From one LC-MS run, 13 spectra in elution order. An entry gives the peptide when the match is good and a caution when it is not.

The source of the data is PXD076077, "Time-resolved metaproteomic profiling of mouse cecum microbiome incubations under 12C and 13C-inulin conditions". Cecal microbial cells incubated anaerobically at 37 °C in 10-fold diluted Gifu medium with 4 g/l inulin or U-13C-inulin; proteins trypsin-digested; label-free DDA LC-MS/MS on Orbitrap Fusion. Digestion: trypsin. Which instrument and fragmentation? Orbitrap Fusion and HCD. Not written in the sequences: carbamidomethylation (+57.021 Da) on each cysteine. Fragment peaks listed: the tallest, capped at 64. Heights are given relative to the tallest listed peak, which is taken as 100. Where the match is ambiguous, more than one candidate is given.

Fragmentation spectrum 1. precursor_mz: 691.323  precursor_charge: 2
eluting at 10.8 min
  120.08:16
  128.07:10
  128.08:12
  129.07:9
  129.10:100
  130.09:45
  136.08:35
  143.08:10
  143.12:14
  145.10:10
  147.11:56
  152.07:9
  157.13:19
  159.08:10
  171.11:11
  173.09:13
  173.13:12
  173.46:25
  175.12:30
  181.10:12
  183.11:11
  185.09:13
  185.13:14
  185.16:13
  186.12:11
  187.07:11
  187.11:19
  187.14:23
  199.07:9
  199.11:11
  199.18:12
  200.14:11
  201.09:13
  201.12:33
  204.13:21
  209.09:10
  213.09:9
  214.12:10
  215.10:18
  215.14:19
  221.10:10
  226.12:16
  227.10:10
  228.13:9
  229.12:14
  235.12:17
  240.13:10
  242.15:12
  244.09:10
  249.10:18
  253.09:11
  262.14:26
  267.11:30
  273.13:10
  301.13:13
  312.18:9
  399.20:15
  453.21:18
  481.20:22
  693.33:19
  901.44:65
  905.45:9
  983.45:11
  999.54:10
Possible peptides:
  VDEHPEYLHDK - highly likely
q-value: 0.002
Peak identities:
y1: 147.11
y2: 262.14
y3: 399.20
y7: 901.44
b2: 215.10
b4: 481.20
b8: 983.45
y1-H2O: 129.10
y1-NH3: 130.09
a2: 187.11
a4: 453.21
imm(Y): 136.08

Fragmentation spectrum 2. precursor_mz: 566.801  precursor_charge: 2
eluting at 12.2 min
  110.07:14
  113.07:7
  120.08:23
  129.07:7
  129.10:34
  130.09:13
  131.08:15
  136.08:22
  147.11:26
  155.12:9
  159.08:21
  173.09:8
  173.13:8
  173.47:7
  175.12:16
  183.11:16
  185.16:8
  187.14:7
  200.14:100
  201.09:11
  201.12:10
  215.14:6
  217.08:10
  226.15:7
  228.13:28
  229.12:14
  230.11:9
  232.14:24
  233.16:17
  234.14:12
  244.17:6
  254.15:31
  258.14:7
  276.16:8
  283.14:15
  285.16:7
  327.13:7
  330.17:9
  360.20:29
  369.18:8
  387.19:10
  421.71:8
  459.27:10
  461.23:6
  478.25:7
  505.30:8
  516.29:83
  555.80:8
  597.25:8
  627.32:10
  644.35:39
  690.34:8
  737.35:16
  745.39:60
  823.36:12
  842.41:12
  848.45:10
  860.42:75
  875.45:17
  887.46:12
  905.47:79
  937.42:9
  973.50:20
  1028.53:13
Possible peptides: unassigned
Seems to contain ions of: GTLDTQGVNAR (2+), giving b2 159.08, y1 175.12, y3 360.20, b4 387.19, y4 459.27, y5 516.29, y6 644.35, y7 745.39, y8 860.42, y9 973.50

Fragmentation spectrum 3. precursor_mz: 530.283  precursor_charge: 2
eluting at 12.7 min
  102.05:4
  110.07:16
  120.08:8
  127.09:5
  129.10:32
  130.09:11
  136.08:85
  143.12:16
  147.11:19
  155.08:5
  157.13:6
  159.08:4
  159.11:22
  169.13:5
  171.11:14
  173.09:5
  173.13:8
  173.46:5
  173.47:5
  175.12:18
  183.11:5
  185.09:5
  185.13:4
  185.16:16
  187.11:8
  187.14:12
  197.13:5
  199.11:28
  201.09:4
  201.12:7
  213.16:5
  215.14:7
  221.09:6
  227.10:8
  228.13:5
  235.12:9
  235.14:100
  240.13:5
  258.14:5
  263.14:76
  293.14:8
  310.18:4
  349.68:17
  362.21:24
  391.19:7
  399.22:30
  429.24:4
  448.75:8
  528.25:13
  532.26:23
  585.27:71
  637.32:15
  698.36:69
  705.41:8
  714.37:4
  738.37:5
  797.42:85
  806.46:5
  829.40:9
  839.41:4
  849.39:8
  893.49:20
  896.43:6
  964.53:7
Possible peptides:
  YVVLGHSER - more likely than not
  YVVIGHSER - less likely
Peak identities for the first candidate:
y1: 175.12
y3: 391.19
y4: 528.25
y5: 585.27
y5++: 293.14
y6: 698.36
y6++: 349.68
y7: 797.42
y7++: 399.22
y8++: 448.75
b2: 263.14
b3: 362.21
a2: 235.14
int. LG-CO: 143.12
int. LG: 171.11
int. VL-CO: 185.16
int. VL: 213.16
imm(E): 102.05
imm(H): 110.07
imm(Y): 136.08

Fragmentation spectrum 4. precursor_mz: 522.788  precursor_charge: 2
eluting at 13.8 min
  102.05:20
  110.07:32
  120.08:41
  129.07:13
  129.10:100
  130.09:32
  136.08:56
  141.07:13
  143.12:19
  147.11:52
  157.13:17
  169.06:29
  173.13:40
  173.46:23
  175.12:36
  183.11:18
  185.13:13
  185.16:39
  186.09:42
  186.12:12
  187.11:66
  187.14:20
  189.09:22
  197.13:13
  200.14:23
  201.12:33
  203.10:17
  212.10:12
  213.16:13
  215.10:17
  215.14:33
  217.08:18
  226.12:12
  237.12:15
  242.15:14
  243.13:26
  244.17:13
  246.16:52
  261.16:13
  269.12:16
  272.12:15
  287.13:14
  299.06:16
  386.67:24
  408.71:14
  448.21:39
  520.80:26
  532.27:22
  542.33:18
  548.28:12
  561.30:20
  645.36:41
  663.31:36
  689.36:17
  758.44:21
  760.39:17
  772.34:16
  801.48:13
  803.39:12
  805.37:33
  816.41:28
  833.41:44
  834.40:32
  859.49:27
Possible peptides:
  GQTIIENAAK - highly likely
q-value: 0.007
Peak identities:
y1: 147.11
y5: 532.27
y6: 645.36
y7: 758.44
y8: 859.49
b2: 186.09
b3: 287.13
y1-H2O: 129.10
y1-NH3: 130.09
y2-H2O: 200.14
y2-NH3: 201.12
b2-NH3: 169.06
b3-H2O: 269.12
imm(E): 102.05

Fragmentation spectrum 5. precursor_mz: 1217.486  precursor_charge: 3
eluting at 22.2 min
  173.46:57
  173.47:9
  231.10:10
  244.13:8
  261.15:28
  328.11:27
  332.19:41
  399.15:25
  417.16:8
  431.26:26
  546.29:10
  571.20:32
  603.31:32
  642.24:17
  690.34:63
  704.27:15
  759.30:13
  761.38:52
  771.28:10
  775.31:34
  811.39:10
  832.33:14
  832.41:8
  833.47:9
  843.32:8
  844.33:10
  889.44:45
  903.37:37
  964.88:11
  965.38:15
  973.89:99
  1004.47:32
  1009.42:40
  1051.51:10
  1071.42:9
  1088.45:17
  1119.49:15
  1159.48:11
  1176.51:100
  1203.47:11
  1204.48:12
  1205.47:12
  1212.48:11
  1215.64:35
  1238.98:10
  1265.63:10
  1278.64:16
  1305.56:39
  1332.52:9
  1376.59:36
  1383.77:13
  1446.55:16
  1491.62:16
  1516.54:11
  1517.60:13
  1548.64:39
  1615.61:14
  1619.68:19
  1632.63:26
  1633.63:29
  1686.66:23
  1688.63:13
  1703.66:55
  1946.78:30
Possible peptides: unidentified

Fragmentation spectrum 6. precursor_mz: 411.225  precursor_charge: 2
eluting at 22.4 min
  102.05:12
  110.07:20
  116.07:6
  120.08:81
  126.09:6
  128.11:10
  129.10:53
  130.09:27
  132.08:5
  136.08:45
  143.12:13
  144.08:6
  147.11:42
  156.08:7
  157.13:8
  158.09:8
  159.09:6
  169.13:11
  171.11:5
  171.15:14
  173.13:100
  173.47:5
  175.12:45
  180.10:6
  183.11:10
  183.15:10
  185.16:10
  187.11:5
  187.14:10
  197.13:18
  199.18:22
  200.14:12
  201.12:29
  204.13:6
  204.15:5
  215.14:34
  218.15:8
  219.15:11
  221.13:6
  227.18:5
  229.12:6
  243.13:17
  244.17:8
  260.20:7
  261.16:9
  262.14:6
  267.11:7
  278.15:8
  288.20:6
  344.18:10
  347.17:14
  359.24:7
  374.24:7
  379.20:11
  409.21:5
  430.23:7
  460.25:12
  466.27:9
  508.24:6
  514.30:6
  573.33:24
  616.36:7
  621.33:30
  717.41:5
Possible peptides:
  SIIETMK - about even
  SLLETMK - about even
Peak identities for the first candidate:
y1: 147.11
y2: 278.15
y3: 379.20
y4: 508.24
y5: 621.33
b2: 201.12
y1-H2O: 129.10
y1-NH3: 130.09
b2-H2O: 183.11
a2: 173.13
int. IET: 344.18
imm(E): 102.05

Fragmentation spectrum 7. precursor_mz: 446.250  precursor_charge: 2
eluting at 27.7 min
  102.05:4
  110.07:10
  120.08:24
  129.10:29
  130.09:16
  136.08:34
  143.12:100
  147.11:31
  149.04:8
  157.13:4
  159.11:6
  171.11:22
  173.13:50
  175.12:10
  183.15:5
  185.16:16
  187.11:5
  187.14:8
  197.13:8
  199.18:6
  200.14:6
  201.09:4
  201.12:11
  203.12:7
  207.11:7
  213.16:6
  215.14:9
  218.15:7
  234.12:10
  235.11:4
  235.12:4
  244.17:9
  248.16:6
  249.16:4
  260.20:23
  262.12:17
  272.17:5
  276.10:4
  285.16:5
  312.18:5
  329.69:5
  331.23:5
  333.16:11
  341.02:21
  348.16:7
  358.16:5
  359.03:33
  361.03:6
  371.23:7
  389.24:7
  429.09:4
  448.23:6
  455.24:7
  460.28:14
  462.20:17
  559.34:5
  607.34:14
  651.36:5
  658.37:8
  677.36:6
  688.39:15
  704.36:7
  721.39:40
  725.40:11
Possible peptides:
  AVNFAEIK - highly likely
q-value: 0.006
Peak identities:
y1: 147.11
y2: 260.20
y3: 389.24
y4: 460.28
y5: 607.34
y6: 721.39
b2: 171.11
b3: 285.16
y1-H2O: 129.10
y1-NH3: 130.09
y3-H2O: 371.23
y6-NH3: 704.36
a2: 143.12
int. NFA: 333.16
int. FAE: 348.16
int. NFAE: 462.20
imm(E): 102.05
imm(F): 120.08

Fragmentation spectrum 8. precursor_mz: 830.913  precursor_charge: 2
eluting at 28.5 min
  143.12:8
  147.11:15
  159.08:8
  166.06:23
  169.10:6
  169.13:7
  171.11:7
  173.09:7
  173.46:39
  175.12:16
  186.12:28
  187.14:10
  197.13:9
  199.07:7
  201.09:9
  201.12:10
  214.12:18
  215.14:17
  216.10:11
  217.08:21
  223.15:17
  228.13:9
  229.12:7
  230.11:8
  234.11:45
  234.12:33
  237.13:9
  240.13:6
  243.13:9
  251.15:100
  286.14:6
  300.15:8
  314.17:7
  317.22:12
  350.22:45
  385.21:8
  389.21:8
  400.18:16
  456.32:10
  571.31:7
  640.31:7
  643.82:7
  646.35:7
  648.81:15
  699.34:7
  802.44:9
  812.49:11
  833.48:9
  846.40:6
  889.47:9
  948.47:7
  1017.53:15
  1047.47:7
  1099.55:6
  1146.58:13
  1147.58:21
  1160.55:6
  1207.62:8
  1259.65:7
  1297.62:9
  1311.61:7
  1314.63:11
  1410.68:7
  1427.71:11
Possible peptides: unknown

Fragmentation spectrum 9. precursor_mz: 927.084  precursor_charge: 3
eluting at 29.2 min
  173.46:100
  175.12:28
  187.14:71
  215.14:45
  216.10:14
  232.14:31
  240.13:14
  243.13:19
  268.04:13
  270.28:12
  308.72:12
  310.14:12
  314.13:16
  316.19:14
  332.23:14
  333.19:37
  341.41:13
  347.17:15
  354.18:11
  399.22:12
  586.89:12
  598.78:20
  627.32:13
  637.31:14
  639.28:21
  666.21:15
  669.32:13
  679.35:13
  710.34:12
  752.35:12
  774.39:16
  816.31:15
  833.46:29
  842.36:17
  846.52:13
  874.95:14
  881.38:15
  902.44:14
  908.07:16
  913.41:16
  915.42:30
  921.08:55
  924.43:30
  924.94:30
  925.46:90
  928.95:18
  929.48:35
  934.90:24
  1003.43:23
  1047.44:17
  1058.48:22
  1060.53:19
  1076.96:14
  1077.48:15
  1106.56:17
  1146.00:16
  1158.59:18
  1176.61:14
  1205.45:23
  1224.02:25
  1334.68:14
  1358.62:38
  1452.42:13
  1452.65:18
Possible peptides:
  LTQFHFHWGNSNDHGSEHTVDGTR - highly likely
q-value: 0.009
Peak identities:
y1: 175.12
y3: 333.19
y10: 1058.48
y17++: 934.90
y18++: 1003.43
y19++: 1076.96
b2: 215.14
b5: 627.32
b6: 774.39
b21++: 1224.02
y4-NH3++: 216.10
b11-H2O++: 669.32
b12-NH3: 1452.65
b15-NH3++: 881.38
a2: 187.14
precursor-H2O+++: 921.08

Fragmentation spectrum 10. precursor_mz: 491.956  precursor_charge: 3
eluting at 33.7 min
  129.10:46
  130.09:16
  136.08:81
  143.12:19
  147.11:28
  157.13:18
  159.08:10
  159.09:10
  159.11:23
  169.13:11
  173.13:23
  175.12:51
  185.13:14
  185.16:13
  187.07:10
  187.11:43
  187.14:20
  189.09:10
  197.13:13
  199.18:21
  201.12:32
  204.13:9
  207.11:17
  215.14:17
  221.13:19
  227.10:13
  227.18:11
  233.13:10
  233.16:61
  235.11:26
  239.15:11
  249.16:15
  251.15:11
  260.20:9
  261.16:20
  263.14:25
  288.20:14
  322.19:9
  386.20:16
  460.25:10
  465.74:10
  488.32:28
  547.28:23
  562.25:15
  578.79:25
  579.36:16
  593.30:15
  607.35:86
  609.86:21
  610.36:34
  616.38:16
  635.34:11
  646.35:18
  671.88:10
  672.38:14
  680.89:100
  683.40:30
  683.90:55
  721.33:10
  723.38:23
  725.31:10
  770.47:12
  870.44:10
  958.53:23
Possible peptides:
  IFVRPSGTQSLLR - highly likely
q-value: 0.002
Peak identities:
y1: 175.12
y2: 288.20
y4: 488.32
y5: 616.38
y9: 958.53
y11++: 607.35
y12++: 680.89
b2: 261.16
y12-H2O++: 671.88
y12-NH3++: 672.38
a2: 233.16

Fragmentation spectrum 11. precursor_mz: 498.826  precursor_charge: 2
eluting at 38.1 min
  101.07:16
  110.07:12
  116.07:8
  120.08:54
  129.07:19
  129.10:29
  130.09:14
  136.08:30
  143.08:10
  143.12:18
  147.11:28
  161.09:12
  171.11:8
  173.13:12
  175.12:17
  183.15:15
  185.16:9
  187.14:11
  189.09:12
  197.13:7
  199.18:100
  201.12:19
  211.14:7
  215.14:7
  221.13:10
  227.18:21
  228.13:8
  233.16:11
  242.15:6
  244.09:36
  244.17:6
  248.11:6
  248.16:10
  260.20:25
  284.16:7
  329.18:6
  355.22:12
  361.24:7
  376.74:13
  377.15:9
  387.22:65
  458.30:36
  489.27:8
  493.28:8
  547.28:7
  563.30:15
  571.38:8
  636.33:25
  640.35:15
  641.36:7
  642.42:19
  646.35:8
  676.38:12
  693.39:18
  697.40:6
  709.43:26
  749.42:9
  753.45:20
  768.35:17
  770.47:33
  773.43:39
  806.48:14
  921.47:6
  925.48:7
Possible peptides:
  QLALPLITK - more likely than not
Peak identities:
y1: 147.11
y2: 248.16
y3: 361.24
y5: 571.38
b2: 242.15
y1-H2O: 129.10
y1-NH3: 130.09
a1: 101.07

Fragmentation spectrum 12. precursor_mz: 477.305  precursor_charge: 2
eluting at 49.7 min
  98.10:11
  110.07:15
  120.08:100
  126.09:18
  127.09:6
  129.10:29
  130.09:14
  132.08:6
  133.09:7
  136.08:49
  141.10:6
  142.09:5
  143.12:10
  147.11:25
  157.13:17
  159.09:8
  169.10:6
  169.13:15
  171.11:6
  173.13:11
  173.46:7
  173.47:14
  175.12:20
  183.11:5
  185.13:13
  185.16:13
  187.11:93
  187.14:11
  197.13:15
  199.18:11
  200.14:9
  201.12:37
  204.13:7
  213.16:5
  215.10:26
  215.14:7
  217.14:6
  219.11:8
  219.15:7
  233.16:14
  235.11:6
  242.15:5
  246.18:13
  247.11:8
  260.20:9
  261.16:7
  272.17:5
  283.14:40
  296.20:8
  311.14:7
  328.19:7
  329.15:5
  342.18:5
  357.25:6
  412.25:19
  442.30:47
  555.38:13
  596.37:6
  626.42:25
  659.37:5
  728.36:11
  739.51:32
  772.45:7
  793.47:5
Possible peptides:
  EVVAIPVVK - more likely than not
Peak identities:
y1: 147.11
y2: 246.18
y4: 442.30
y5: 555.38
y6: 626.42
b3: 328.19
y1-H2O: 129.10
y1-NH3: 130.09
a2: 201.12

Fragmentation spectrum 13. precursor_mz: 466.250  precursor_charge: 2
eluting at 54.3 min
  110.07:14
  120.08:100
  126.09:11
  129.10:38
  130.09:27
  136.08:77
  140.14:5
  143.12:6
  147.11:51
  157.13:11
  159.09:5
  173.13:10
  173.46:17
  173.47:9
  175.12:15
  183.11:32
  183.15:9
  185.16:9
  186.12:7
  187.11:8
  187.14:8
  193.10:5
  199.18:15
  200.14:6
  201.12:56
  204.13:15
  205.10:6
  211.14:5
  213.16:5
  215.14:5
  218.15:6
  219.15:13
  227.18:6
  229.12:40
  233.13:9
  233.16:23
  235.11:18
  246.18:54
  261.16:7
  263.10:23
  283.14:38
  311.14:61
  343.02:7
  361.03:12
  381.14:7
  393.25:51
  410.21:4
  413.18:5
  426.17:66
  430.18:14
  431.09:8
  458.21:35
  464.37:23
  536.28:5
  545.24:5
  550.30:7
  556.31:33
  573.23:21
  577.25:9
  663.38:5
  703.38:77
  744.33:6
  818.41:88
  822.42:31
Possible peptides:
  IDFYFVK - highly likely
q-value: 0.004
Peak identities:
y1: 147.11
y2: 246.18
y3: 393.25
y4: 556.31
y5: 703.38
y6: 818.41
b2: 229.12
y1-H2O: 129.10
y1-NH3: 130.09
a2: 201.12
int. DF-CO: 235.11
int. DF: 263.10
int. FY-CO: 283.14
int. FY: 311.14
int. YFV: 410.21
int. DFY: 426.17
int. FYF: 458.21
int. DFYF: 573.23
imm(F): 120.08
imm(Y): 136.08